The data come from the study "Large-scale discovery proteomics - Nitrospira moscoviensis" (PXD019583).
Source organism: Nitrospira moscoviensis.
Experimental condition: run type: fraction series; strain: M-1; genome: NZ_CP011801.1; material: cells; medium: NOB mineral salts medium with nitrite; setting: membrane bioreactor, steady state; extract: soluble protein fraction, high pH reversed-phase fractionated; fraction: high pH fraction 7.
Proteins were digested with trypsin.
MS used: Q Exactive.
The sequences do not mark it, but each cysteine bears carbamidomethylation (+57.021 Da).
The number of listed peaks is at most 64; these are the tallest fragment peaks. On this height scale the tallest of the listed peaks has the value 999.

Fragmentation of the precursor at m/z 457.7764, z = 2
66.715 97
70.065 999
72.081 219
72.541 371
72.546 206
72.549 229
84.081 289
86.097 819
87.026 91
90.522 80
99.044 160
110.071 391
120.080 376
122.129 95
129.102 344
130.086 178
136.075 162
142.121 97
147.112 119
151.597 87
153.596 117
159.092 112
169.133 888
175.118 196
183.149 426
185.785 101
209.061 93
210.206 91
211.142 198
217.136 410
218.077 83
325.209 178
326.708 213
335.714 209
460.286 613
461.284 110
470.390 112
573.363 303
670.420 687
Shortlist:
* LMPLTALR (confidence 95%)
PTMs: none; Elemental formula: C41H75N11O10S; Theoretical neutral mass: 913.5419 Da; Error: -4.0 ppm; Share of listed intensity explained: 48%; Bonds covered: 4 of 7; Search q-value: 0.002; Protein: Glucose-1-phosphate adenylyltransferase (glgC3, A0A0K2GHD2); Taxon: Nitrospira moscoviensis; Order taken from the database: L1-M2, T5-L7
Peaks accounted for: Imm-P = 70.065, Imm-L/I = 86.097, y6 = 670.420, y4 = 460.286, int PL-CO = 183.149, a2 = 217.136, y5 = 573.363, y6-H2O 2+ = 326.708, y6 2+ = 335.714, int PL = 211.142, y1 = 175.118